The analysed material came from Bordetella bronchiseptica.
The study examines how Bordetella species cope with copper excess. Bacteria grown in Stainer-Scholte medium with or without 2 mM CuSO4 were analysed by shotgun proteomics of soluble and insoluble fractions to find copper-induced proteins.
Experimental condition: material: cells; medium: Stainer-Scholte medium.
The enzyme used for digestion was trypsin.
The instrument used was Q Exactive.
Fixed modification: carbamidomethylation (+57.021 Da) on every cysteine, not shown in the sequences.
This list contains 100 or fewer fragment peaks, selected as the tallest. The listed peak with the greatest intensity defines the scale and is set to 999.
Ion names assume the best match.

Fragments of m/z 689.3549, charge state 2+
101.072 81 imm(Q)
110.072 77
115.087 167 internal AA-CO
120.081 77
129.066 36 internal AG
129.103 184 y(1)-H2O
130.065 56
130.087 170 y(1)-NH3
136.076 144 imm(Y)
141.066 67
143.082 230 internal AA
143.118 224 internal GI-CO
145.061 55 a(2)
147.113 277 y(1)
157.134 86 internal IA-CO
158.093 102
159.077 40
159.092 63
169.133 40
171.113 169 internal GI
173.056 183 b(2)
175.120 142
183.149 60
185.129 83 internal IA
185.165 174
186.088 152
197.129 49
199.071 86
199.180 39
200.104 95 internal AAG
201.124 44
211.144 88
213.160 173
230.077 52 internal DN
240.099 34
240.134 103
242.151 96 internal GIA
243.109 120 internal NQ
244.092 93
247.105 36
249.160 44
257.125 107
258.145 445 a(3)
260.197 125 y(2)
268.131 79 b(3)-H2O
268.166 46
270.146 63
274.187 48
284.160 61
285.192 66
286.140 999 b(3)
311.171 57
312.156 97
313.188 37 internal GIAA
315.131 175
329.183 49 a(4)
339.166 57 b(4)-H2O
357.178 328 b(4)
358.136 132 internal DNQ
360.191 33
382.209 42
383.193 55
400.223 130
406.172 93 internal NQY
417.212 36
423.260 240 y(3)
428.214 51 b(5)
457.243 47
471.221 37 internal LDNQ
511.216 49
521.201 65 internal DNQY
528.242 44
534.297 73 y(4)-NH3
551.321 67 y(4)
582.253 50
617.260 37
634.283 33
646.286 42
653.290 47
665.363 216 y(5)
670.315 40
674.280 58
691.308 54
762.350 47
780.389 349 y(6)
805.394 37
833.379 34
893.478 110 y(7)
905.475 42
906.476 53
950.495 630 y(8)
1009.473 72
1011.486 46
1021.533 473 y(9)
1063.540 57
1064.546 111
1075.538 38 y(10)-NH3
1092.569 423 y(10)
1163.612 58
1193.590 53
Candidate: DGIAAGLDNQYLK
Reliability: 99%
Formula: C60H96N16O21
Theoretical neutral mass: 1376.6936 Da
Matched intensity: 66%
Protein's organism: Bordetella bronchiseptica
Stretches of unproven order: D1-G2